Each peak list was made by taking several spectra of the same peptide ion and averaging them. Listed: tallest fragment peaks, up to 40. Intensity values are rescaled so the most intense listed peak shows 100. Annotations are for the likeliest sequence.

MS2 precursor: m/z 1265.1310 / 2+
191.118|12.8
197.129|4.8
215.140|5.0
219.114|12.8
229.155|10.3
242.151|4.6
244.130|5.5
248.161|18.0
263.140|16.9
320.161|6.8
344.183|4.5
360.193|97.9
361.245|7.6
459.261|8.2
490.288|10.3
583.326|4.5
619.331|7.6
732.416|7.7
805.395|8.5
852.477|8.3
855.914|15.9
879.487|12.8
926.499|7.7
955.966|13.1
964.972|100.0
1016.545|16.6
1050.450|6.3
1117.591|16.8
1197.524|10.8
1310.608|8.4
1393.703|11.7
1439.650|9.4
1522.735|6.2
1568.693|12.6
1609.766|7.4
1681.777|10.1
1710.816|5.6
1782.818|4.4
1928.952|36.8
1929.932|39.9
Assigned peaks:
219.114 b2
320.161 b3
1050.450 b9
1197.524 b10
1310.608 b11
1439.650 b12
1568.693 b13
1681.777 b14
1782.818 b15
955.966 b16^2
191.118 a2
What it could be:
- AFTSEEFTHFLEELTKQYPIV - 0.98
Chemical formula: C119H173N25O36; Theoretical neutral mass: 2528.2475 Da; Matched intensity: 17%; Species: Escherichia coli

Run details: The analysed material came from Escherichia coli. These are HCD spectra.